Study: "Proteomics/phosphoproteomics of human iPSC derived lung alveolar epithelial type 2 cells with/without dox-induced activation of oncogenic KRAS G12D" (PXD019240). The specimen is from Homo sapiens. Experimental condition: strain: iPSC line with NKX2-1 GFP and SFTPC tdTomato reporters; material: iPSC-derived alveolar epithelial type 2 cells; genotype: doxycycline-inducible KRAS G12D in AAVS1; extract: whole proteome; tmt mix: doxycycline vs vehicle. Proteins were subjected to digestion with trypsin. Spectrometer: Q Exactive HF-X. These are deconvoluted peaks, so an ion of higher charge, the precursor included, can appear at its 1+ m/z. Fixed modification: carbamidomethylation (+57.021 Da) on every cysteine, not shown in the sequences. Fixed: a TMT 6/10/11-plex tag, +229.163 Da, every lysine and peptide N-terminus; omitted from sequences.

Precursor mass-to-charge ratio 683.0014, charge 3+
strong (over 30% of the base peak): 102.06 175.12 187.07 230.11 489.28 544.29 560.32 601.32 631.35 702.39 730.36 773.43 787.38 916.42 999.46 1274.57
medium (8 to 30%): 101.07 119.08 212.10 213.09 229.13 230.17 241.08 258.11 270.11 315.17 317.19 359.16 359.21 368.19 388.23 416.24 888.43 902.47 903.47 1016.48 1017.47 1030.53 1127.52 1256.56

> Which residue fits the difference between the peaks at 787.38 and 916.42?
The step is 129.04; glutamate (E) has residue mass 129.04 and matches it.

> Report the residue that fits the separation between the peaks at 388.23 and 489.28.
The gap is 101.05, which matches threonine (T), residue mass 101.05.

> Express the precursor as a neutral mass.
In daltons, 2045.982, from (m/z − 1.00728) × 3.

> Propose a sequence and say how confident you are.
EGQGEGETQEAAAATAAAR [99%]

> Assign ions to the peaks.
175.12 is y1, 317.19 is y3, 388.23 is y4, 489.28 is y5, 560.32 is y6, 631.35 is y7, 702.39 is y8, 773.43 is y9, 902.47 is y10, 1030.53 is y11, 359.21 is b1, 416.24 is b2, 544.29 is b3, 601.32 is b4, 730.36 is b5, 787.38 is b6, 916.42 is b7, 1017.47 is b8, 1274.57 is b10, 229.13 is y2-NH3, 999.46 is b8-H2O, 1127.52 is b9-H2O, 1256.56 is b10-H2O, 888.43 is a7, 187.07 is int(GE), 212.10 is int(TQ-H2O), 230.11 is int(TQ), 258.11 is int(QE), 315.17 is int(AAAT), 359.16 is int(ETQ), 101.07 is Q immonium, 102.06 is E immonium, 230.17 is cleaved tag

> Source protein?
Epiplakin (EPPK1, P58107), residues 3681 to 3699.

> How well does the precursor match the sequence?
Theoretical m/z = 683.0012, thus error = +0.3 ppm.

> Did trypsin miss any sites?
None were missed.